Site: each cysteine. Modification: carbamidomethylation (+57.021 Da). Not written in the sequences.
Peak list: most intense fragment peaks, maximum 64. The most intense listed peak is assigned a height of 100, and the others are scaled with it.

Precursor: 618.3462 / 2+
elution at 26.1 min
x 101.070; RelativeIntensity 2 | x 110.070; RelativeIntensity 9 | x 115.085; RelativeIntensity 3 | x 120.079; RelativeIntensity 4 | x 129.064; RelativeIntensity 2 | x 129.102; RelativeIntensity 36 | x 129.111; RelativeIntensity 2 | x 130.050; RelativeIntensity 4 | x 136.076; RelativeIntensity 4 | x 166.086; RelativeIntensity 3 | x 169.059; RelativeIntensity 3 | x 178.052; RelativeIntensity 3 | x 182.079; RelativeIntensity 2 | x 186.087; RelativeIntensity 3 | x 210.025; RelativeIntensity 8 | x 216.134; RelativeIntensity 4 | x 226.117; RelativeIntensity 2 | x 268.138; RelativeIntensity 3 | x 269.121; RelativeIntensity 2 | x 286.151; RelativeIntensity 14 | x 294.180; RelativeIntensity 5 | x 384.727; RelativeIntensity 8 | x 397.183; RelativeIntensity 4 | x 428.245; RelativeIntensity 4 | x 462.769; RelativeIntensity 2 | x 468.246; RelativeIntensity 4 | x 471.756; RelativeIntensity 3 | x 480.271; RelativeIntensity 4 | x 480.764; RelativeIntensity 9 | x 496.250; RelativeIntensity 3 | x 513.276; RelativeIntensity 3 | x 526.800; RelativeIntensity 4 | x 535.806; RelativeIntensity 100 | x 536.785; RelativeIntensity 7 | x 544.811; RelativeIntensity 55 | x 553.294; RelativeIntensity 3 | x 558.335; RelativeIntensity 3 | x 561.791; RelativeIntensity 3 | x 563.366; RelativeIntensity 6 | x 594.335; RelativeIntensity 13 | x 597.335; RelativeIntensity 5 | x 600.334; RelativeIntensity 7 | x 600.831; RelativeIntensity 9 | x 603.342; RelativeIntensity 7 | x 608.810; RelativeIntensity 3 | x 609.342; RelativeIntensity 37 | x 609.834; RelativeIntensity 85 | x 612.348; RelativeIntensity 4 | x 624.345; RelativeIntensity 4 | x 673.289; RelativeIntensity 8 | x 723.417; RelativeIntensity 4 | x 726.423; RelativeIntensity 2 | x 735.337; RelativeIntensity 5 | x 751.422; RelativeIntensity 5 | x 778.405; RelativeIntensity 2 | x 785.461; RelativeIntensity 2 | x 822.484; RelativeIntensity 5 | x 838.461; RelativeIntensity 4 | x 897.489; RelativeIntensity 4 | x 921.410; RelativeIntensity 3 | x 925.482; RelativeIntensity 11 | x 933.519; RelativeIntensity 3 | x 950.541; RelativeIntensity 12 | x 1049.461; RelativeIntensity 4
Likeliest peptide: [Acetyl]-SRQVVRSSKF
Match confidence: 99%
Could also be: n/a
Mods: acetylation on the N-terminus
Formula: C53H90N18O16
Calculated mass: 1234.6782 Da
Error: -0.3 ppm
Share of listed intensity explained: 61%
Protein: Coronin-1A (CORO1A, P31146)
Taxon: Homo sapiens
Neutral mass: 1234.678 Da
Order not fixed by the main ion series: none
Ions assigned:
  535.81 b9²⁺
  609.83 precursor-NH3²⁺
  609.34 precursor-H2O²⁺
  286.15 b2
  594.34 b5-H2O
  950.54 y8
  925.48 b8-NH3
  384.73 b6²⁺
  822.48 y7
  751.42 b6-NH3
  294.18 y2
  397.18 b3-NH3
  428.25 b7²⁺
  723.42 y6
  526.80 b9-H2O²⁺
  216.13 int(SK)
  468.25 y4
  120.08 imm. F
  612.35 b5
  838.46 b7-NH3
  624.35 y5
  130.05 b1
  471.76 b8²⁺
  166.09 y1
  513.28 b4
  933.52 y8-NH3
  268.14 b2-H2O
  496.25 b4-NH3
  101.07 imm. Q
  269.12 b2-NH3

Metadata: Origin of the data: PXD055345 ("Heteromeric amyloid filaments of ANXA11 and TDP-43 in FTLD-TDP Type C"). Species: Homo sapiens. Conditions of this sample: material: prefrontal cortex, sarkosyl-insoluble filament extract; clinical group: FTLD-TDP type C; extract: sarkosyl-insoluble, chymotrypsin digest; fraction: 1. Proteolysis was carried out with chymotrypsin. The instrument was Q Exactive Plus, and the fragmentation method was HCD.